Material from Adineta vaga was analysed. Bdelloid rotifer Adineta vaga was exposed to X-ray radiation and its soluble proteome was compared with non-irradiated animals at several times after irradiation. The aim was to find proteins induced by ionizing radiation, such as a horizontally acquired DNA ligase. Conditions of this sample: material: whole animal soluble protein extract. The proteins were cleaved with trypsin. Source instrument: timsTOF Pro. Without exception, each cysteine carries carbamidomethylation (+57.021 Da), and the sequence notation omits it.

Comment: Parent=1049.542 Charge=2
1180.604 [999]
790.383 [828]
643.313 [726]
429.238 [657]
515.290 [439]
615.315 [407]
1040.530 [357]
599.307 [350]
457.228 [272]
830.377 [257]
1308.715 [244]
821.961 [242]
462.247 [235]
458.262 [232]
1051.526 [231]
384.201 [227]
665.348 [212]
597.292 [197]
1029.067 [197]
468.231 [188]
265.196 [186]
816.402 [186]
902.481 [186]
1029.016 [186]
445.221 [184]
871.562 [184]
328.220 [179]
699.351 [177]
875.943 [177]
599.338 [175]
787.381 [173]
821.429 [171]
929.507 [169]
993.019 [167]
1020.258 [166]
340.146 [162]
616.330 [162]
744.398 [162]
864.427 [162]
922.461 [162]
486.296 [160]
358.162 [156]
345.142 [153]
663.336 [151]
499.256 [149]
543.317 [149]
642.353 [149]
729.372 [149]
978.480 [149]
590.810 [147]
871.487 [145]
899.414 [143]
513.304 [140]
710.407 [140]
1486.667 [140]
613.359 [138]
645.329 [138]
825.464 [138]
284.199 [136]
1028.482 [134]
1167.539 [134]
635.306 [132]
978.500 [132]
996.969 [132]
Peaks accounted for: 340.146 [b_3-H2O], 358.162 [b_3], 429.238 [a_4], 457.228 [b_4], 499.256 [b_8-H2O^2+], 590.810 [y_9^2+], 599.307 [y_4], 615.315 [a_5], 643.313 [b_5], 790.383 [b_6], 821.429 [y_12^2+], 825.464 [y_6], 1040.530 [p-H2O^2+], 1180.604 [y_9], 1308.715 [y_10]
ID: EIDVWFKPEEILTWHR
Reliability: highly likely
Lower-ranked matches: nothing close
Modified residues: none
Formula: C100H144N24O26
Monoisotopic mass: 2097.0684 Da
Share of listed intensity explained: 40%
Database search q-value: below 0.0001
Neutral mass: 2097.069 Da
Order not shown by the fragments: E1-D3, P8-E10, T13-R16